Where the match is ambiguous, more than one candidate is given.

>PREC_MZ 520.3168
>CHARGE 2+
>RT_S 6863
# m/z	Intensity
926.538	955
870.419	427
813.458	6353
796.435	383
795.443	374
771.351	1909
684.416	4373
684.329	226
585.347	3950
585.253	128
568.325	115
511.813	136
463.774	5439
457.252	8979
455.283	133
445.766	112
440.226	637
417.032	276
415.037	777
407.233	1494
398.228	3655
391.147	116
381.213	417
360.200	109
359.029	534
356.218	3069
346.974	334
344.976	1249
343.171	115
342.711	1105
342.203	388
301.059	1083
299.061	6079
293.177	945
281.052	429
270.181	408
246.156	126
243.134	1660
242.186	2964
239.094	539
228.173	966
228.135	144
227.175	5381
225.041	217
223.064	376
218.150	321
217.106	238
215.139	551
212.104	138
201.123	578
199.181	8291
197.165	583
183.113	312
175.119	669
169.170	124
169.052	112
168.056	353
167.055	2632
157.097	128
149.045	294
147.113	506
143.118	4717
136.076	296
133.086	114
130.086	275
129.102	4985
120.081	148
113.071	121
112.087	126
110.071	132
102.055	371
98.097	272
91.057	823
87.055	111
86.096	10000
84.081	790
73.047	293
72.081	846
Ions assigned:
* 175.119 = y1
* 246.156 = y2
* 360.200 = y3
* 457.252 = y4
* 585.347 = y5
* 293.177 = y5^2
* 684.416 = y6
* 342.711 = y6^2
* 813.458 = y7
* 407.233 = y7^2
* 926.538 = y8
* 463.774 = y8^2
* 227.175 = b2
* 356.218 = b3
* 455.283 = b4
* 343.171 = y3-NH3
* 440.226 = y4-NH3
* 568.325 = y5-NH3
* 795.443 = y7-H2O
* 796.435 = y7-NH3
* 398.228 = y7-H2O^2
* 199.181 = a2
* 212.104 = int. PN
* 215.139 = int. LE-CO
* 243.134 = int. LE
* 342.203 = int. LEV
* 72.081 = Imm-V
* 84.081 = Imm-K-NH3
* 86.096 = Imm-L/I
* 87.055 = Imm-N
* 102.055 = Imm-E
* 112.087 = Imm-R-NH3
Interpretation: ILEVKPNAR
Confidence in the match: almost certain, 99%
Elemental formula: C46H82N14O13 | Calculated mass: 1038.6186 Da | Matched intensity: 65% | Bonds covered: 8 of 8 | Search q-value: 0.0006 | Order not fixed by the main ion series: none

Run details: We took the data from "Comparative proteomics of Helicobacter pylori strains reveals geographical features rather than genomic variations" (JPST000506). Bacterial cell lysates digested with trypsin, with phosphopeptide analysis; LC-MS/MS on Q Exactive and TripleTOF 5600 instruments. Conditions of this sample: organism: Helicobacter pylori. The peptides result from digestion with trypsin.